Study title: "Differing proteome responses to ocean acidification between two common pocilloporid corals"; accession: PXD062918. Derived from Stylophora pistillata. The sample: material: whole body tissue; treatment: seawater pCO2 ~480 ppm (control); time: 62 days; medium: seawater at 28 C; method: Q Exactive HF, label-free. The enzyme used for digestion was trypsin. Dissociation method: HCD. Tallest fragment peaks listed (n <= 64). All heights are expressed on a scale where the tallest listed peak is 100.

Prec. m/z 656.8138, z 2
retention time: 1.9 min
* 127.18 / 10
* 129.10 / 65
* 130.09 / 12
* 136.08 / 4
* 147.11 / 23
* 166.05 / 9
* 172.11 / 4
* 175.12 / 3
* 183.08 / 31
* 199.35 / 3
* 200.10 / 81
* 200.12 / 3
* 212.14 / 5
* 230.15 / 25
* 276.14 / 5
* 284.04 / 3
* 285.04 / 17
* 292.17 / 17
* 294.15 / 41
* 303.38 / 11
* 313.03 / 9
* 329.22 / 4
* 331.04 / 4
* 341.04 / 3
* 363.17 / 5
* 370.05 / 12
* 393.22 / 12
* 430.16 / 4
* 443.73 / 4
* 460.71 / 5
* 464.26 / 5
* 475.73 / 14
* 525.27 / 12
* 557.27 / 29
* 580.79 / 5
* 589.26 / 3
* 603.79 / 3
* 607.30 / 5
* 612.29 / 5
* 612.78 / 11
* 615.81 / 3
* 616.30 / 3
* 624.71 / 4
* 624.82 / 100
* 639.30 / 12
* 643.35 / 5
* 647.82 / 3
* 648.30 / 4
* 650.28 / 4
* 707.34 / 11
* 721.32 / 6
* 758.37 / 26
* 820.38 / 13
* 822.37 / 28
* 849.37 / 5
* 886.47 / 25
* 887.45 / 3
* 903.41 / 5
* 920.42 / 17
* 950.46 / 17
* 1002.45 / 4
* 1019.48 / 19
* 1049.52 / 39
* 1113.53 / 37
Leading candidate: AQYKDNEAVM[+15.9949]K [high]
Modifications: oxidation on M10; Elemental formula: C55H89N15O20S; Calculated monoisotopic mass: 1311.6129 Da; Precursor mass error: +0.1 ppm; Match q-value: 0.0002; From protein: Endothelin-converting enzyme 1 (ECE1, A0A2B4SKV0); Residues: 171-181; Neutral mass: 1311.613 Da; Residues the ladder does not order: A1-Q2, N6-E7
Peaks accounted for: 624.82 = precursor-CH4SO^2; 200.10 = b2; 129.10 = y1-H2O; 294.15 = y2; 1049.52 = y9-CH4SO; 1113.53 = y9; 183.08 = b2-NH3; 557.27 = y9^2; 822.37 = y7; 758.37 = y7-CH4SO; 886.47 = y8-CH4SO; 230.15 = y2-CH4SO; 147.11 = y1; 1019.48 = b9; 950.46 = y8; 292.17 = internal YK; 920.42 = b8; 475.73 = y8^2; 525.27 = y9-CH4SO^2; 393.22 = y3; 130.09 = y1-NH3; 707.34 = y6; 612.78 = y10-NH3^2; 363.17 = b3; 464.26 = y4; 849.37 = b7; 276.14 = y2-H2O; 612.29 = y10-H2O^2; 460.71 = b8^2; 136.08 = imm. Y; 430.16 = internal DNEA; 329.22 = y3-CH4SO; 648.30 = precursor-NH3^2; 172.11 = a2; 1002.45 = b9-NH3; 443.73 = y8-CH4SO^2; 589.26 = b5-NH3